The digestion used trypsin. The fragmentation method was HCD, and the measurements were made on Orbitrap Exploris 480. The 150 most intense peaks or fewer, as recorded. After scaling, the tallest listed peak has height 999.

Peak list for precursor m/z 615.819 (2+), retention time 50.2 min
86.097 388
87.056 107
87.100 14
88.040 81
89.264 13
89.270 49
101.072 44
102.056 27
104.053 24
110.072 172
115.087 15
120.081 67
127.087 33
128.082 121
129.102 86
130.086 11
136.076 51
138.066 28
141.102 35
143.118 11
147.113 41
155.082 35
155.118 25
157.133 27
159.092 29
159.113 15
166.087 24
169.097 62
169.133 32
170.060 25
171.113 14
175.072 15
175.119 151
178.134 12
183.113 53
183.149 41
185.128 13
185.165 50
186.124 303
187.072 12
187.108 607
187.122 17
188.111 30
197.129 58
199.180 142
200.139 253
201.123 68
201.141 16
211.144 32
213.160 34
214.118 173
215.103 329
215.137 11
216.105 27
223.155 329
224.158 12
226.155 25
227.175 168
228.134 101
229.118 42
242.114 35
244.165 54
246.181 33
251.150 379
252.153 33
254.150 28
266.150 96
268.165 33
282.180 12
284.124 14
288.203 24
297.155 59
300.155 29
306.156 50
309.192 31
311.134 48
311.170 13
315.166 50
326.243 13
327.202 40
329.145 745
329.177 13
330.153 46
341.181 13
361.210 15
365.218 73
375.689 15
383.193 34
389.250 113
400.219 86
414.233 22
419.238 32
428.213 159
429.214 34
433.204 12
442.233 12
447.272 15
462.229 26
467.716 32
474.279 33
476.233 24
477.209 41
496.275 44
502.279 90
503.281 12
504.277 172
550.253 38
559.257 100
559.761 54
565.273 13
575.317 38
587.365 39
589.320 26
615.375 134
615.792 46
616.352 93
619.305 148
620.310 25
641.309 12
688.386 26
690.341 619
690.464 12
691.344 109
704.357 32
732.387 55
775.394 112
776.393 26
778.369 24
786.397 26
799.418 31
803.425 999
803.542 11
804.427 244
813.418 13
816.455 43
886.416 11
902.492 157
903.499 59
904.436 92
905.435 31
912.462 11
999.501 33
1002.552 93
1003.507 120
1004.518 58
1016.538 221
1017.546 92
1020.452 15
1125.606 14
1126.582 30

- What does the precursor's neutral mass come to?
  Multiplying (m/z − 1.00728) by 2 gives a neutral mass of 1229.623 Da.

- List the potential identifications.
  DVNVLADDTIR
Confidence in the match: very strong
Other candidates: none

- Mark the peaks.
  86.10: Imm-L/I
87.06: Imm-N
87.10: Imm-L/I isotope
88.04: a1
157.13: int LA-CO
175.12: y1
185.13: int LA
185.17: int VL-CO
186.12: int VN-CO
187.07: int AD
187.11: a2
188.11: a2 isotope
197.13: int TI-H2O
213.16: int VL
214.12: int VN
215.10: b2
215.14: int TI
216.11: b2 isotope
288.20: y2
300.16: int LAD
311.13: b3-H2O
327.20: int NVL
329.15: b3
389.25: y3
400.22: a4
428.21: b4
429.21: b4 isotope
504.28: y4
619.31: y5
620.31: y5 isotope
690.34: y6
691.34: y6 isotope
786.40: y7-NH3
803.43: y7
804.43: y7 isotope
902.49: y8
903.50: y8 isotope
999.50: y9-NH3
1016.54: y9
1017.55: y9 isotope

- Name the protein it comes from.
  Glutaredoxin (Pden_1392, A1B1U9), residues 49 to 59.

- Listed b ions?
  b2, b3 and b4.